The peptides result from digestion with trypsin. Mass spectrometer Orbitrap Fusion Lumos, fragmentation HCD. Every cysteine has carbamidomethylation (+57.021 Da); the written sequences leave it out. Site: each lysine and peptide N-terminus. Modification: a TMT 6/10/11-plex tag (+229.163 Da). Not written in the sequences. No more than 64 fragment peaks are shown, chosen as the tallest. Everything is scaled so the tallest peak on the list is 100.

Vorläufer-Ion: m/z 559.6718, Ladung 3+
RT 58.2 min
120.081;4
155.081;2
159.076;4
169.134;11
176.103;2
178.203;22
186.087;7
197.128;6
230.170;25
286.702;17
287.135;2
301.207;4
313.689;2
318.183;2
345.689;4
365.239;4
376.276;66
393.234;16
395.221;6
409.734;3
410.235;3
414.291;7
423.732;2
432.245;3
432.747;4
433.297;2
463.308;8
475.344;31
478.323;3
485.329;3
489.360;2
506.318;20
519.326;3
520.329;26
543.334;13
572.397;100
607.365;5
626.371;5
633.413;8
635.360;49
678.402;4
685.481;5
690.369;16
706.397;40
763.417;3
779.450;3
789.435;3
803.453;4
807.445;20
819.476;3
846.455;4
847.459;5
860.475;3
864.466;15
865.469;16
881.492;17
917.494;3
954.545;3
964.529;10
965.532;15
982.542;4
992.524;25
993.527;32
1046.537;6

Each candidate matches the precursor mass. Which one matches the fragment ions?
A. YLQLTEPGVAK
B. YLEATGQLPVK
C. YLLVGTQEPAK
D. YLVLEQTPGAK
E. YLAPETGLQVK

Result: B, YLEATGQLPVK.

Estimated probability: 0.99
Ions assigned:
  159.076 int. TG
  169.134 int. PV-CO
  186.087 int. GQ
  197.128 int. PV
  230.170 intact tag
  286.702 y3^2+
  287.135 int. TGQ
  365.239 a1
  376.276 y1
  393.234 b1
  475.344 y2
  478.323 a2
  506.318 b2
  572.397 y3
  607.365 a3
  635.360 b3
  678.402 a4
  685.481 y4
  706.397 b4
  779.450 a5
  789.435 b5-H2O
  807.445 b5
  846.455 b6-H2O
  864.466 b6
  865.469 b6 iso1
  964.529 a7
  992.524 b7